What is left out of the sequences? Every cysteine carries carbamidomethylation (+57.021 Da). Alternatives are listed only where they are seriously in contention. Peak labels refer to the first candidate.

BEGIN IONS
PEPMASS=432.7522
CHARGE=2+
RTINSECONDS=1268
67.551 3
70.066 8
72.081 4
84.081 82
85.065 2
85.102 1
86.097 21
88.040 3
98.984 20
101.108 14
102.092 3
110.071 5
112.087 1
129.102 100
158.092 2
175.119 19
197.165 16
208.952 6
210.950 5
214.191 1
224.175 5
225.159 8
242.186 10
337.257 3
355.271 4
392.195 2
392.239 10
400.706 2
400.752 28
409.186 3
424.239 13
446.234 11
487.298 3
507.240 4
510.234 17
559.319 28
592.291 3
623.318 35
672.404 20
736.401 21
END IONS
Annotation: 175.12 (y1); 409.19 (y3); 510.23 (y4); 623.32 (y5); 736.40 (y6); 242.19 (b2); 355.27 (b3); 158.09 (y1-NH3); 446.23 (y4-CH4SO); 559.32 (y5-CH4SO); 672.40 (y6-CH4SO); 224.18 (b2-H2O); 225.16 (b2-NH3); 337.26 (b3-H2O); 101.11 (a1); 214.19 (a2); 400.75 (precursor-CH4SO²⁺); 424.24 (precursor-NH3²⁺); 84.08 (K-NH3 immonium); 86.10 (L/I immonium); 112.09 (R-NH3 immonium)
Peptide call: KLITSM(+15.99)R
ID confidence: secure, 99%
Modified residues: oxidation on M6
Formula: C36H69N11O11S
Matched intensity: 63%
Cleavages seen: 5 of 6
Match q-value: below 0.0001
Protein: Talin-1 (TLN1, Q9Y490)
Residues: 1646-1652
Organism: Homo sapiens
Residues whose order the peaks leave open: S5-M6

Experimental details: Taxon: Homo sapiens. Enzyme used for proteolysis: trypsin. Fragmentation was carried out by HCD, with Q Exactive Plus as the instrument.